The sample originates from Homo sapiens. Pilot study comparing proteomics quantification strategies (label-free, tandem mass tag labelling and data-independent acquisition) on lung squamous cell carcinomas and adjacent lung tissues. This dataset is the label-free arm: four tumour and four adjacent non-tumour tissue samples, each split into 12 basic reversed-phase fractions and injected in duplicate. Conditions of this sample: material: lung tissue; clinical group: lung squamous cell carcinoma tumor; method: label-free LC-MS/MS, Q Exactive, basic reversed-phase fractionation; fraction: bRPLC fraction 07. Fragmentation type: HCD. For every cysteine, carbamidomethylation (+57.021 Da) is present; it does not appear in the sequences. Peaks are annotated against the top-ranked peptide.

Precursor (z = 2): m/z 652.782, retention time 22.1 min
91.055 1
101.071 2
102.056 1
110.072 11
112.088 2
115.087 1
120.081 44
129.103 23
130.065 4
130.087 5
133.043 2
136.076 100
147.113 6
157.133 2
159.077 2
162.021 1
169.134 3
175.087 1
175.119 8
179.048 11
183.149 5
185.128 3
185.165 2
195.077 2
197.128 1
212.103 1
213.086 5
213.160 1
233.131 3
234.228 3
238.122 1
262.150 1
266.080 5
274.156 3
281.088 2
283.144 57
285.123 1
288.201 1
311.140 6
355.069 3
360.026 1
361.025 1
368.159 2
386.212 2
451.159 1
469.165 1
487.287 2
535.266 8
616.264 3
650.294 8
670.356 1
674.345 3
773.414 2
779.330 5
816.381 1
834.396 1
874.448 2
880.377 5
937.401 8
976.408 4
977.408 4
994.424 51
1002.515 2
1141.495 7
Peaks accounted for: y1 +C (179.05); y2 +S (266.08); y4 +RL (535.27); y5 +D (650.29); y6 +E (779.33); y7 +T (880.38); y8 +G (937.40); y9 +G (994.42); y10 +F (1141.50); b2 +YF (311.14); b3 +G (368.16); y9-H2O (976.41); y9-NH3 (977.41); a2 (283.14); int GT (159.08); E immonium (102.06); R-NH3 immonium (112.09); F immonium (120.08); C(cam) immonium (133.04); Y immonium (136.08)
Peptide matches: {"YFGGTEDRLSC": 0.99}
Chemical formula: C55H81N15O20S; Calculated mass: 1303.5503 Da; Intensity explained: 72%; Bond coverage: 9 of 10; Source protein: Fascin (FSCN1, Q16658); Precursor neutral mass: 1303.549 Da; Order taken from the database: R8-L9